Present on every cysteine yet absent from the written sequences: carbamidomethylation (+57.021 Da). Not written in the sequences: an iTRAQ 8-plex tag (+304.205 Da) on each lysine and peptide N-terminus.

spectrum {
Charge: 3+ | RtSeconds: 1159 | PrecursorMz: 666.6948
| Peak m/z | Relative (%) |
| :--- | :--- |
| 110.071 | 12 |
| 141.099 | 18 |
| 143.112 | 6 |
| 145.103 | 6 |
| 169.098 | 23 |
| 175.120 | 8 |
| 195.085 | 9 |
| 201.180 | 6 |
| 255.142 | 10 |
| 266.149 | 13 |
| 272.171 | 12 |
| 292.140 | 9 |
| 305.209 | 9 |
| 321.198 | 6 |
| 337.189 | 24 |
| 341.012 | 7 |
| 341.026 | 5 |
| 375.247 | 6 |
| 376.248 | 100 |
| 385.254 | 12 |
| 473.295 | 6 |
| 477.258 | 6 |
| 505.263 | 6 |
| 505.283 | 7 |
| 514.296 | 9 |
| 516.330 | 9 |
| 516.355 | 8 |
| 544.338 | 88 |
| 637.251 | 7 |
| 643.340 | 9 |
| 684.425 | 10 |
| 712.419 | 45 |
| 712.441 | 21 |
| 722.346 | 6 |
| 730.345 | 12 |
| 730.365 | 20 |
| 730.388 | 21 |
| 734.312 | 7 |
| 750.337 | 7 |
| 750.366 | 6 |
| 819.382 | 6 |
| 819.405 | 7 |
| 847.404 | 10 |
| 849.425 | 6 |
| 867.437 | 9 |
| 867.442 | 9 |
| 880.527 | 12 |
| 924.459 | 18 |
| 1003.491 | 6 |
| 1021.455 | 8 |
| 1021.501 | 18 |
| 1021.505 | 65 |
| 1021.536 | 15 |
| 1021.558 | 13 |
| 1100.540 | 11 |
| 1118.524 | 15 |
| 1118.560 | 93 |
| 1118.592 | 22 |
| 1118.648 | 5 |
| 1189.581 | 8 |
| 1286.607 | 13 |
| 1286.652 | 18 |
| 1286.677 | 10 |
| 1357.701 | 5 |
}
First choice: APAPAPAPPGHSEELPR, confident
Modifications: only the fixed ones | Theoretical neutral mass: 1997.0637 Da | Mass error: -0.6 ppm | Backbone bonds with an ion: 16 of 16 | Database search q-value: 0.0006 | Order not shown by the fragments: none
Marked peaks:
- 175.120: y1
- 272.171: y2
- 385.254: y3
- 514.296: y4
- 643.340: y5
- 730.365: y6
- 867.437: y7
- 924.459: y8
- 1021.505: y9
- 1118.560: y10
- 1189.581: y11
- 1286.652: y12
- 1357.701: y13
- 376.248: b1
- 473.295: b2
- 544.338: b3
- 712.419: b5
- 880.527: b7
- 255.142: y2-NH3
- 849.425: y7-H2O
- 1003.491: y9-H2O
- 1100.540: y10-H2O
- 516.355: a3
- 169.098: internal PA
- 266.149: internal PAP
- 292.140: internal PGH
- 337.189: internal PAPA
- 110.071: imm(H)
- 305.209: whole tag

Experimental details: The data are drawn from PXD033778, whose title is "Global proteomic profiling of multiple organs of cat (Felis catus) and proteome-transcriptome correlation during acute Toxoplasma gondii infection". Source species: Felis catus. Cats were orally infected with Toxoplasma gondii PRU cysts or given PBS, and six organs were harvested on day 7 post-infection. iTRAQ 8-plex proteomics compared infected and control cats in each organ. Recorded for this sample: time: 7 days post-infection. The peptides come from proteins digested with trypsin. Instrument: TripleTOF 5600.